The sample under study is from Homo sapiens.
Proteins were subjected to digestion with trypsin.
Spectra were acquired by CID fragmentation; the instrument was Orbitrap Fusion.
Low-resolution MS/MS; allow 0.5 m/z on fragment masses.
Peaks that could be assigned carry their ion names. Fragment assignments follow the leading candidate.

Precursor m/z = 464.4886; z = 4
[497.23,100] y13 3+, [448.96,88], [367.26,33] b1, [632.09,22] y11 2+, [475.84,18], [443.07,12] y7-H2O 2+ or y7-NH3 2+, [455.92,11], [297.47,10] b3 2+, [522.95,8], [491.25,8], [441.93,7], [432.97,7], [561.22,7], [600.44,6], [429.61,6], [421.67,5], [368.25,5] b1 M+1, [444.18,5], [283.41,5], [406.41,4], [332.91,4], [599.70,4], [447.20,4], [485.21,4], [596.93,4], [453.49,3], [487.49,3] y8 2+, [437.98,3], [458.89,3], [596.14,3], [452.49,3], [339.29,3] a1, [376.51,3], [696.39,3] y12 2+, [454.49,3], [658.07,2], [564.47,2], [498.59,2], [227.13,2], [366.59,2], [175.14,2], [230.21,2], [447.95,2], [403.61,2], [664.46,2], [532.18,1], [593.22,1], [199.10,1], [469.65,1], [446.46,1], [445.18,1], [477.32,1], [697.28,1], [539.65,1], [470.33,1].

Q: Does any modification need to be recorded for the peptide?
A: Yes, this peptide has a TMT 6/10/11-plex tag on the N-terminus and oxidation on M5.

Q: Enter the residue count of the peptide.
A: Residue count: 14.

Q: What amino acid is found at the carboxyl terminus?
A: Arginine (R).

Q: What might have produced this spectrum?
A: [+229.1629]-HPEAM[+15.9949]AAVRDEIDR
ID confidence: almost certain, 99%

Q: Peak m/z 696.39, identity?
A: For m/z 696.39, the assignment is y12 2+: the last 12 residues (EAMAAVRDEIDR), charge 2+.